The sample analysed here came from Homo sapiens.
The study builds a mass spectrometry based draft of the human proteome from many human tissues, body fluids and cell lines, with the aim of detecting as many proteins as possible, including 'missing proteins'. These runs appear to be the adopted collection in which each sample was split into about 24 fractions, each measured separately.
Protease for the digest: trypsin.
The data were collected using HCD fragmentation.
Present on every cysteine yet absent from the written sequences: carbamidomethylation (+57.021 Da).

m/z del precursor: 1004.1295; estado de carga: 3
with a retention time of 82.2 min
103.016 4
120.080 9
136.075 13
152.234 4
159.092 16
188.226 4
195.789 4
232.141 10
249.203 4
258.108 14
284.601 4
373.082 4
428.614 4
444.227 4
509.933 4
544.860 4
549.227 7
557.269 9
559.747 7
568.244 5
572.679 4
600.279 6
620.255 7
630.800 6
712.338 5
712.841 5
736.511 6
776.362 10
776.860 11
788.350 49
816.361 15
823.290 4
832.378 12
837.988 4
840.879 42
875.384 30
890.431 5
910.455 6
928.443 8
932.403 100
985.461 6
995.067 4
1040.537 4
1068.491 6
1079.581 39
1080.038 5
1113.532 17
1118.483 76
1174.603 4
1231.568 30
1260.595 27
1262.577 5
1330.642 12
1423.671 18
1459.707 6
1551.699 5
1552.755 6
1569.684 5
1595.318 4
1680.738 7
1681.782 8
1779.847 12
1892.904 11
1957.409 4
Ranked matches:
1. [+42.0106]-FSSHVGGTLGQFYQEVLWGSPAASDDGR, probability 0.90
Mods: acetylation on the N-terminus; Formula: C134H192N36O44; Cleavages seen: 16 of 27; Taxon: Homo sapiens
Peak identities:
- 120.08: F immonium
- 136.08: Y immonium
- 159.09: W immonium
- 232.14: y2
- 258.11: internal QE
- 444.23: internal LWGS
- 549.23: y5
- 557.27: b11^2+
- 559.75: y11^2+
- 600.28: b5
- 620.26: y6
- 630.80: b12^2+
- 712.34: b13^2+
- 712.84: b13^2+ isotope
- 776.36: b14^2+
- 776.86: b14^2+ isotope
- 788.35: y8
- 832.38: b15-17^2+
- 840.88: b15^2+
- 875.38: y9
- 890.43: b16^2+
- 910.46: b9-18
- 928.44: b9
- 932.40: y10
- 985.46: b10
- 1113.53: b11
- 1118.48: y11
- 1231.57: y12
- 1260.60: b12
- 1330.64: y13
- 1423.67: b13
- 1459.71: y14
- 1551.70: b14
- 1680.74: b15
- 1779.85: b16
- 1892.90: b17